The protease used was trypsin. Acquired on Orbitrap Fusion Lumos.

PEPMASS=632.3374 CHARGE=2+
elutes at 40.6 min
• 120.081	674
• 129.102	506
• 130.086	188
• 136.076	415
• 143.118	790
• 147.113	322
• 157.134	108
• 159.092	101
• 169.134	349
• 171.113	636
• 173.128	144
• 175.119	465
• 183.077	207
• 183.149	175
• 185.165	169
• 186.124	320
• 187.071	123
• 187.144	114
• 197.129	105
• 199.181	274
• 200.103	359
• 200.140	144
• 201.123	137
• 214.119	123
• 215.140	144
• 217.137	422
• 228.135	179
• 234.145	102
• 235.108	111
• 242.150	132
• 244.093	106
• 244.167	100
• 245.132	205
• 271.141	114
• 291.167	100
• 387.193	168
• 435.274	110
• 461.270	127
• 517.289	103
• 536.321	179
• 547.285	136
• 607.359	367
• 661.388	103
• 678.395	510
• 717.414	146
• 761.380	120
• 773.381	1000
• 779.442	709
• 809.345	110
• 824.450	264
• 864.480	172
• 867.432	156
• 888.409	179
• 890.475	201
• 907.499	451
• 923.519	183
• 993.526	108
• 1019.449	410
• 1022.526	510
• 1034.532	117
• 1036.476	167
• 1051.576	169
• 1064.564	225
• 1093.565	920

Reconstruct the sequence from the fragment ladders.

Precursor record: m/z 632.3374 | charge 2+ | neutral mass 1262.660 Da.

Reading the y ions from the C-terminus, with water plus a proton (19.018) as the start:
y1 175.119: +156.101 = R
y3 435.274: +260.155 = a gap that fits F + L/I (order open)
y4 536.321: +101.047 = T
y5 607.359: +71.038 = A
y6 678.395: +71.036 = A
y7 779.442: +101.047 = T
y8 907.499: +128.057 = Q
y9 1022.526: +115.027 = perhaps D
y10 1093.565: +71.039 = A
Difference between MH+ and the last y ion: 170.10 = a gap that fits A + V, or G + L/I (order open)

b series, N-terminal end first, starting from the mass of a proton (1.007):
b2 171.113: +170.106 = a gap that fits A + V, or G + L/I (order open)
b3 242.150: +71.037 = A

Result: <gap 170.106>A<gap 115.027>QTAAT<gap 260.155>R, incomplete where a mass is shown.

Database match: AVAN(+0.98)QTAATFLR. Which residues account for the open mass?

The gap of 170.106 is AV, calculated 170.106.
The gap of 115.027 is N(+0.98), calculated 115.027.
The gap of 260.155 is FL, calculated 260.152.
The peptide's calculated mass is 1262.662 Da.

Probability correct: 99%
Peak assignments:
120.08 → Imm-F
143.12 → a2
171.11 → b2
175.12 → y1
187.07 → int(AN(+0.98))
242.15 → b3
244.09 → int(N(+0.98)Q)
435.27 → y3
536.32 → y4
547.29 → y10²⁺
607.36 → y5
678.40 → y6
779.44 → y7
890.48 → y8-NH3
907.50 → y8
1022.53 → y9
1093.57 → y10